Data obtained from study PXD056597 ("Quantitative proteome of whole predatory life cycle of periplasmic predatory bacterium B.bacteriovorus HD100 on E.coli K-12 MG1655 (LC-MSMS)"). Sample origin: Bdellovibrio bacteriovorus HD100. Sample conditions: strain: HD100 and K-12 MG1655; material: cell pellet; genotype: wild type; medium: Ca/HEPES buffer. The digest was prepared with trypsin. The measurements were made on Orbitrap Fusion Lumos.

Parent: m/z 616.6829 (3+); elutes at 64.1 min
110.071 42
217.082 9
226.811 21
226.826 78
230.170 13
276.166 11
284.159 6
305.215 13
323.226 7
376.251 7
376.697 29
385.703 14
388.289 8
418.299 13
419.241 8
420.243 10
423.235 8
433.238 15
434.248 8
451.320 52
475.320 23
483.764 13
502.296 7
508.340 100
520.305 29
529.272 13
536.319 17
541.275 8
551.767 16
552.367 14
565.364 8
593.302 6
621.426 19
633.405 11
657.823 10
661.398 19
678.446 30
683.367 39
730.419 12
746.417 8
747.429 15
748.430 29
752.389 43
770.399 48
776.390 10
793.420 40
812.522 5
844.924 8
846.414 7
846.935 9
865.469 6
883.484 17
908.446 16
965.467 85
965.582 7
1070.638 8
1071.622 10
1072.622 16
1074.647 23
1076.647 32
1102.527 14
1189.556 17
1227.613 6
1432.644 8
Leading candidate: (+304.21)-AGSYSLTDAGLGK(+304.21), very high
Mods: a TMTpro tag on the N-terminus and a TMTpro tag on K13; Formula: C69[13C]14H136N16[15N]4O26; Error: -0.9 ppm; Bond coverage: 9 of 12; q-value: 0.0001; Protein: Uncharacterized protein (Bd0401, Q6MQQ9); Location: 570-582; Observed mass: 1847.027 Da
Ions assigned:
110.071 42 [n/a]
217.082 9 [n/a]
226.811 21 [n/a]
226.826 78 [n/a]
230.170 13 [n/a]
276.166 11 [n/a]
284.159 6 [n/a]
305.215 13 [tag ion]
323.226 7 [n/a]
376.251 7 [b1]
376.697 29 [n/a]
385.703 14 [n/a]
388.289 8 [n/a]
418.299 13 [n/a]
419.241 8 [n/a]
420.243 10 [n/a]
423.235 8 [n/a]
433.238 15 [n/a]
434.248 8 [n/a]
451.320 52 [y1]
475.320 23 [n/a]
483.764 13 [n/a]
502.296 7 [b3-18]
508.340 100 [y2]
520.305 29 [b3]
529.272 13 [n/a]
536.319 17 [n/a]
541.275 8 [n/a]
551.767 16 [n/a]
552.367 14 [n/a]
565.364 8 [n/a]
593.302 6 [n/a]
621.426 19 [y3]
633.405 11 [n/a]
657.823 10 [n/a]
661.398 19 [n/a]
678.446 30 [y4]
683.367 39 [b4]
730.419 12 [n/a]
746.417 8 [n/a]
747.429 15 [n/a]
748.430 29 [n/a]
752.389 43 [b5-18]
770.399 48 [b5]
776.390 10 [n/a]
793.420 40 [n/a]
812.522 5 [n/a]
844.924 8 [n/a]
846.414 7 [n/a]
846.935 9 [n/a]
865.469 6 [b6-18]
883.484 17 [b6]
908.446 16 [n/a]
965.467 85 [n/a]
965.582 7 [n/a]
1070.638 8 [n/a]
1071.622 10 [n/a]
1072.622 16 [n/a]
1074.647 23 [n/a]
1076.647 32 [n/a]
1102.527 14 [n/a]
1189.556 17 [n/a]
1227.613 6 [b10]
1432.644 8 [n/a]
Likely also present: (+304.21)-LGWSHGDQEIFTR (3+, m/z 617.32): y2 276.17, y3 423.24, b2 475.32, y4 536.32, b3 661.40, b4 748.43, y6 793.42, y7 908.45, y8 965.47, y9 1102.53, y10 1189.56